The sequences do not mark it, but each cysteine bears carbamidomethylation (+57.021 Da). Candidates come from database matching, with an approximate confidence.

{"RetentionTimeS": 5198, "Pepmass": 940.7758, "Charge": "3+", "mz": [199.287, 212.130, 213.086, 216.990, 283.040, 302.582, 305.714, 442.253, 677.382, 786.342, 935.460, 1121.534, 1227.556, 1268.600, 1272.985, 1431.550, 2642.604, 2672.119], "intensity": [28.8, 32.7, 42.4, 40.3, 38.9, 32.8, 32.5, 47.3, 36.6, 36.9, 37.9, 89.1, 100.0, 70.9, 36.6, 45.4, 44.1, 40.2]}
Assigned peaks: int. PD 213.086 | y7 677.382 | y9 935.460 | y11 1121.534 | b12 1227.556 | y12 1268.600
Candidates, best first: {"GVSQPDRASEEAPDLFGEEEASSTLAK": "60%"}

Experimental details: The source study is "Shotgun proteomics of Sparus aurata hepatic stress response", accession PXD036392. Species of origin: Sparus aurata. Label-free shotgun proteomics of gilthead seabream liver to characterise the hepatic stress response. Three separate trials (overcrowding, repeated net handling with air exposure, and hypoxia) each compared a control group with a challenged group in triplicate tanks, with two fish sampled per tank. Experimental condition: material: liver; trial: overcrowding; time: 54 days. Digestion enzyme: trypsin. MS used: Q Exactive.